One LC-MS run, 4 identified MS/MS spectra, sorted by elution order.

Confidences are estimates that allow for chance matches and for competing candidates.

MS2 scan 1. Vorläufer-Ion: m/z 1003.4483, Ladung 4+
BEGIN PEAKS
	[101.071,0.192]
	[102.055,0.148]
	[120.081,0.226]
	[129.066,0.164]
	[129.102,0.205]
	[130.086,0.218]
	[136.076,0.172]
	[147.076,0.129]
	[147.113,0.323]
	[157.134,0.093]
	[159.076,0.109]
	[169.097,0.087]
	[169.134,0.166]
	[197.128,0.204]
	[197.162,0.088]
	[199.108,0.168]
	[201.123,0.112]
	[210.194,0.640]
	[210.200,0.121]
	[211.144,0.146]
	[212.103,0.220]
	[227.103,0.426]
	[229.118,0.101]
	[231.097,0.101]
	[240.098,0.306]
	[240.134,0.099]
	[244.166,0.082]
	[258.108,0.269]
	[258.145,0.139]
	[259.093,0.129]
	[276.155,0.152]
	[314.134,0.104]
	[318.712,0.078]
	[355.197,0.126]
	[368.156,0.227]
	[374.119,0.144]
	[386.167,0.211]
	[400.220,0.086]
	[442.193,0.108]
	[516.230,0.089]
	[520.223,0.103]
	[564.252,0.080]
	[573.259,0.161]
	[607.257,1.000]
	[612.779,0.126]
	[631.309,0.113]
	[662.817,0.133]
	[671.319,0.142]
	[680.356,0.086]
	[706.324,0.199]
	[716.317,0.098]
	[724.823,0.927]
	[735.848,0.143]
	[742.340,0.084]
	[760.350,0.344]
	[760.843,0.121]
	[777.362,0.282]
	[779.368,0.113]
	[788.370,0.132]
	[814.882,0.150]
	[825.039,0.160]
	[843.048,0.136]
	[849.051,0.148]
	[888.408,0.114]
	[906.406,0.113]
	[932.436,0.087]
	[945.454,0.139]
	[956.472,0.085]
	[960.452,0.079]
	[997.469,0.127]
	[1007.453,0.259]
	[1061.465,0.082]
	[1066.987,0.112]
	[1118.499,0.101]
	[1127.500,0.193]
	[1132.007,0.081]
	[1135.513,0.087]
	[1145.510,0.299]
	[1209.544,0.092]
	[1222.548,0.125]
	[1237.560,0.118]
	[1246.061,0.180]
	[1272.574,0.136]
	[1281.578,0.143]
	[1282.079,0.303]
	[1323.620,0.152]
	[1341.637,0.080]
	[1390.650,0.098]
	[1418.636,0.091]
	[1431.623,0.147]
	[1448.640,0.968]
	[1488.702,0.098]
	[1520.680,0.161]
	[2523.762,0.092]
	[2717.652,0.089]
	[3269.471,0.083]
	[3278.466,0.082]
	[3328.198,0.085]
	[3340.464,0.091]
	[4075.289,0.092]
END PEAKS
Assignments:
147.113 → y1 +K
276.155 → y2 +E
520.223 → y4 +ED
607.257 → y5 +S
706.324 → y6 +V
777.362 → y7 +A
906.406 → y8 +E
1007.453 → y9 +T
1135.513 → y10 +Q
1222.548 → y11 +S
1448.640 → y13 +PE
724.823 → y13^2+
258.108 → b2 +EQ
386.167 → b3 +Q
1145.510 → b9
573.259 → b9^2+
1341.637 → b11 +PV
671.319 → b11^2+
1488.702 → b12 +F
788.370 → b13^2+ +S
888.408 → b15^2+ +AE
1066.987 → b18^2+ +LDE
1246.061 → b21^2+ +EQT
1281.578 → b22^2+ +A
129.102 → y1-H2O
130.086 → y1-NH3
258.145 → y2-H2O
1431.623 → y13-NH3
716.317 → y13-NH3^2+
240.098 → b2-H2O
368.156 → b3-H2O
1127.500 → b9-H2O
564.252 → b9-H2O^2+
612.779 → b10-H2O^2+
1323.620 → b11-H2O
735.848 → b12-H2O^2+
779.368 → b13-H2O^2+
814.882 → b14-H2O^2+
1272.574 → b22-H2O^2+
102.055 → a1
159.076 → internal SA
169.097 → internal AP
169.134 → internal PV-CO
197.128 → internal PV
199.108 → internal PE-CO
201.123 → internal LD-CO
227.103 → internal PE
229.118 → internal LD
231.097 → internal TE
259.093 → internal EE
314.134 → internal PES
355.197 → internal PEK
374.119 → internal DEE
442.193 → internal PESQ
631.309 → internal PEKFE
760.350 → internal PEKFEE
101.071 → immonium Q
120.081 → immonium F
1282.079 → b22^2+ isotope
Assignment: EQQPEKFEEPVFSAELDEEQTAPESQTEAVSEDEK picked at isotope +1 [very strong, 99%]
Protein match: DNA translocase SftA (sftA, C0SP86)

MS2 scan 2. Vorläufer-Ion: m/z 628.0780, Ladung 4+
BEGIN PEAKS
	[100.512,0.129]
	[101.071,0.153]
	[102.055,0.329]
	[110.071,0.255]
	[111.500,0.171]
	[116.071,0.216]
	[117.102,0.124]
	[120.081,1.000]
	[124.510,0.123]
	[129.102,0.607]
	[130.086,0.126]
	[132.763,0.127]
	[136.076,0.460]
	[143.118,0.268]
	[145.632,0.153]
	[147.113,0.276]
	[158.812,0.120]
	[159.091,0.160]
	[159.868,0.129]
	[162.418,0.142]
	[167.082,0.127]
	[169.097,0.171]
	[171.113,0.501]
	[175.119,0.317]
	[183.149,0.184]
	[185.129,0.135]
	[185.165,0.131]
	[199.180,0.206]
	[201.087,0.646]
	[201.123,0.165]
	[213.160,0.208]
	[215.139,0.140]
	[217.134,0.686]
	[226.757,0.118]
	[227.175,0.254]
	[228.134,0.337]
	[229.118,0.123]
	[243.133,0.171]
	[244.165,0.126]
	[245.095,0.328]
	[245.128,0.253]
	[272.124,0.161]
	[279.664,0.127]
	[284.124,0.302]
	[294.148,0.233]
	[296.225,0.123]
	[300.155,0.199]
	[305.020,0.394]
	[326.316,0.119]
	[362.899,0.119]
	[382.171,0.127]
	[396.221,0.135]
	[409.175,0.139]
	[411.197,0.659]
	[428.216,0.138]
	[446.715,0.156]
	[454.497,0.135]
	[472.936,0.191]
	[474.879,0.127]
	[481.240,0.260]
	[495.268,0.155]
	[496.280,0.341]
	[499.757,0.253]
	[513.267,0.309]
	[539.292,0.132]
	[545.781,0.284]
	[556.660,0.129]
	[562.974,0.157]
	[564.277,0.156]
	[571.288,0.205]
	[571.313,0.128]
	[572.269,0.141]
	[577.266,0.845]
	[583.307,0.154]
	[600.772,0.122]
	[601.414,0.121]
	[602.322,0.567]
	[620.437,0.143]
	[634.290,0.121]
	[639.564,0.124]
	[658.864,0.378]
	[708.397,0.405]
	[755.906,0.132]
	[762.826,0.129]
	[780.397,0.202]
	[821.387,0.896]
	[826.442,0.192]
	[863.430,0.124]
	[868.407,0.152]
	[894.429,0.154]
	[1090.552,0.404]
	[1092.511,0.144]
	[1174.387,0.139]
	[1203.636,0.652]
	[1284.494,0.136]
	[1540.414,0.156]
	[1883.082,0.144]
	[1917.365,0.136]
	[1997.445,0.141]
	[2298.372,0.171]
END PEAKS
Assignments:
147.113 → y1 +K
294.148 → y2 +M(ox)
409.175 → y3 +D
577.266 → y5 +PA
821.387 → y7 +PF
411.197 → y7^2+
446.715 → y8^2+ +A
1092.511 → y10 +AE
228.134 → b2 +VQ
1090.552 → b10
545.781 → b10^2+
1203.636 → b11 +L
602.322 → b11^2+
658.864 → b12^2+ +I
708.397 → b13^2+ +V
129.102 → y1-H2O
130.086 → y1-NH3
513.267 → y5-CH4SO
272.124 → internal AEA
284.124 → internal PAD
300.155 → internal VAE
101.071 → immonium Q
102.055 → immonium E
110.071 → immonium H
120.081 → immonium F
Assignment: VQAVHPITDELIVAEAPFPADM(ox)K picked at isotope +2 [very strong, 99%]
Protein match: Uncharacterized RNA pseudouridine synthase YhcT (yhcT, P54604)

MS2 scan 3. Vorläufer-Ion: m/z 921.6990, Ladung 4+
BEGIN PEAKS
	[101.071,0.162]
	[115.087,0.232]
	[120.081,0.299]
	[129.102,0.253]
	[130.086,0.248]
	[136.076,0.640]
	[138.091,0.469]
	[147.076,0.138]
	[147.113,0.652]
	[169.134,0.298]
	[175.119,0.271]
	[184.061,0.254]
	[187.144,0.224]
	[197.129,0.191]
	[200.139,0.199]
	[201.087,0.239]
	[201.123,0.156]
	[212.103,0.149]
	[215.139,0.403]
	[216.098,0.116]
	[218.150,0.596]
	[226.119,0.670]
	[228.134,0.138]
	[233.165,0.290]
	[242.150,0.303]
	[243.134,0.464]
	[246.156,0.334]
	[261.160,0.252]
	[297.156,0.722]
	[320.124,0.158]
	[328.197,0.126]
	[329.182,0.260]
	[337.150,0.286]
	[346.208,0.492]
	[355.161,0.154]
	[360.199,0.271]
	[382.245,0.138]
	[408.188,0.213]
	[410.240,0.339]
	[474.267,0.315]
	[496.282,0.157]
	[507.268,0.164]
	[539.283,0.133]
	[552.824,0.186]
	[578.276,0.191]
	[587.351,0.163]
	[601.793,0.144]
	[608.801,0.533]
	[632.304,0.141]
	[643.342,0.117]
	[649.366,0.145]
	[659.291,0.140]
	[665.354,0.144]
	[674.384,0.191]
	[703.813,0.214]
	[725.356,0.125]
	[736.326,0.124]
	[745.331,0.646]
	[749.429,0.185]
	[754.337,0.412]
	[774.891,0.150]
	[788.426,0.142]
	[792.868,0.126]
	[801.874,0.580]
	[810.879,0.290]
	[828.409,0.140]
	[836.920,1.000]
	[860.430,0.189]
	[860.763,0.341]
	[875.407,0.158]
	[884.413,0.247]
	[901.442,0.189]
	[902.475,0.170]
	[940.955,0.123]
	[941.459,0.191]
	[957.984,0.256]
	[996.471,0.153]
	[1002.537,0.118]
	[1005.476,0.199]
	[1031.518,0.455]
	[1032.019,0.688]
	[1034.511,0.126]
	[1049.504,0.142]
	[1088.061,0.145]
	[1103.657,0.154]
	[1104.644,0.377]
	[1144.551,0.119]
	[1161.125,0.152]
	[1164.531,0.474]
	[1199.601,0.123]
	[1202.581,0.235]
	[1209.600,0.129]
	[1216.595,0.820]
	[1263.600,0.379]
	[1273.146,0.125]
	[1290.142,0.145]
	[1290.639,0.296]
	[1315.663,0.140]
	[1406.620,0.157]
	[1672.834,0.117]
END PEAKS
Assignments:
147.113 → y1 +K
218.150 → y2 +A
346.208 → y3 +Q
474.267 → y4 +Q
587.351 → y5 +L
674.384 → y6 +S
788.426 → y7 +N
902.475 → y8 +N
1049.504 → y9 +M(ox)
1164.531 → y10 +D
1263.600 → y11 +V
632.304 → y11^2+
1672.834 → y15
836.920 → y15^2+
901.442 → y16^2+ +E
957.984 → y17^2+ +I
1031.518 → y18^2+ +F
1088.061 → y19^2+ +L
1406.620 → b15
703.813 → b15^2+
754.337 → b16^2+ +T
810.879 → b17^2+ +L
884.413 → b18^2+ +F
940.955 → b19^2+ +I
1005.476 → b20^2+ +E
129.102 → y1-H2O
130.086 → y1-NH3
200.139 → y2-H2O
201.123 → y2-NH3
328.197 → y3-H2O
329.182 → y3-NH3
1199.601 → y11-CH4SO
828.409 → y15-NH3^2+
320.124 → b3-H2O
659.291 → b14-H2O^2+
745.331 → b16-H2O^2+
801.874 → b17-H2O^2+
875.407 → b18-H2O^2+
996.471 → b20-H2O^2+
1144.551 → b23-H2O^2+
147.076 → a2
187.144 → internal TL-CO
197.129 → internal TL-H2O
215.139 → internal TL
216.098 → internal SGA
226.119 → internal PQ
228.134 → internal GGI
233.165 → internal LF-CO
242.150 → internal LQ
243.134 → internal IE
261.160 → internal LF
297.156 → internal PQA
337.150 → internal EPQ-H2O
355.161 → internal EPQ
410.240 → internal PQAI
101.071 → immonium Q
120.081 → immonium F
136.076 → immonium Y
941.459 → b19^2+ isotope
1032.019 → y18^2+ isotope
Assignment: SSYGGIVHDTSSSGATLFIEPQAIVDM(ox)NNSLQQAK picked at isotope +2 [very strong, 99%]
Protein match: Putative endonuclease MutS2 (mutSB, P94545)

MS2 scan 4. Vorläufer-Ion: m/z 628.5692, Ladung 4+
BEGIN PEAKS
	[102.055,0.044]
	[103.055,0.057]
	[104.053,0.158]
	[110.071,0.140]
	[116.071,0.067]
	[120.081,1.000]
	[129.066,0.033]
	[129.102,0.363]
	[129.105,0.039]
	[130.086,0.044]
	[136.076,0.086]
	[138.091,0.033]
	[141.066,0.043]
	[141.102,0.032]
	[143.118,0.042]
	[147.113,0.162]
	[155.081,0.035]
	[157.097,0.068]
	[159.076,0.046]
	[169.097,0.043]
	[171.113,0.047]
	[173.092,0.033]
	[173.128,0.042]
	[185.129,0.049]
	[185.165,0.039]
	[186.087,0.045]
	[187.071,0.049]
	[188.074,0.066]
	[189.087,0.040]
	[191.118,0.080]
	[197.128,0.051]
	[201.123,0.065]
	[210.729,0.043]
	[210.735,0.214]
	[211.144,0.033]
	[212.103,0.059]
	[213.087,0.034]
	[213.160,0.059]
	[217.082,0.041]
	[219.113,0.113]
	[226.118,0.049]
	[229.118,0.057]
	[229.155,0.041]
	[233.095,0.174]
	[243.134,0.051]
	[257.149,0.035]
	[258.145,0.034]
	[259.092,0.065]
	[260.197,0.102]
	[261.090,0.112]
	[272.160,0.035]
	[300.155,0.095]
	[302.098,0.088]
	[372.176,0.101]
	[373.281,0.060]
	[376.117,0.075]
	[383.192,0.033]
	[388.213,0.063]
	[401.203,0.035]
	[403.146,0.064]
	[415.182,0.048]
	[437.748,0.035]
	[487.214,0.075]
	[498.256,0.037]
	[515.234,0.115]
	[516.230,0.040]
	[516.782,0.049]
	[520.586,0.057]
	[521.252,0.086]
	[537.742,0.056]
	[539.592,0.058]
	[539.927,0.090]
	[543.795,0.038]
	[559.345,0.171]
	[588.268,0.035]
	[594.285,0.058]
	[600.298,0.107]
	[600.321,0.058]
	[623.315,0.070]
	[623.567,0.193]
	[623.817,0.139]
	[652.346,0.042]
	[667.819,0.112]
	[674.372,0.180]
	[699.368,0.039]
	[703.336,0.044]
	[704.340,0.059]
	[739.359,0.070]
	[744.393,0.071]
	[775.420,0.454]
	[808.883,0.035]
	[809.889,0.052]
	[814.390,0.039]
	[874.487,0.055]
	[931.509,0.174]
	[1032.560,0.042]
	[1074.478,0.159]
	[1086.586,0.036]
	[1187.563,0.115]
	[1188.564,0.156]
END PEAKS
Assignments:
147.113 → y1 +K
260.197 → y2 +L
373.281 → y3 +L
559.345 → y5 +GE
674.372 → y6 +D
775.420 → y7 +T
388.213 → y7^2+
874.487 → y8 +V
437.748 → y8^2+
931.509 → y9 +G
1032.560 → y10 +T
516.782 → y10^2+
261.090 → b2 +ME
376.117 → b3 +D
588.268 → b5 +LV
1074.478 → b10
537.742 → b10^2+
1187.563 → b11 +I
594.285 → b11^2+
667.819 → b12^2+ +F
703.336 → b13^2+ +A
129.102 → y1-H2O
130.086 → y1-NH3
652.346 → y13-H2O^2+
808.883 → b16-H2O^2+
233.095 → a2
623.315 → precursor-H2O^4+
623.567 → precursor-NH3^4+
141.066 → internal TG-H2O
155.081 → internal AT-H2O
157.097 → internal GV
159.076 → internal TG
173.092 → internal AT
173.128 → internal VT-CO
185.129 → internal AI
185.165 → internal LV-CO
187.071 → internal DA
189.087 → internal TD-CO
191.118 → internal FA-CO
201.123 → internal VT
213.160 → internal LV
217.082 → internal TD
219.113 → internal FA
229.118 → internal DL
243.134 → internal EL
258.145 → internal TGV
300.155 → internal DAI
302.098 → internal DDA
403.146 → internal TDGE
415.182 → internal DDAI
102.055 → immonium E
104.053 → immonium M
120.081 → immonium F
623.817 → precursor-NH3^4+ isotope
1188.564 → b11 isotope
Assignment: MEDLVKGDDAIFAATGVTDGELLK picked at isotope +3 [very strong, 99%]
Protein match: Fructose-1,6-bisphosphatase class 2 (glpX, Q03224)

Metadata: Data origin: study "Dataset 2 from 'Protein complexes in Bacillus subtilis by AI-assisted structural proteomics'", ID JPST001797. The sample comes from Bacillus subtilis subsp. subtilis str. 168. Recorded for this sample: strain: 168; material: cell debris (insoluble fraction); treatment: in-cell crosslinking with DSSO; fraction: SCX 2, SEC 6. The protein sample was treated with trypsin for digestion. MS/MS acquired on Q Exactive HF.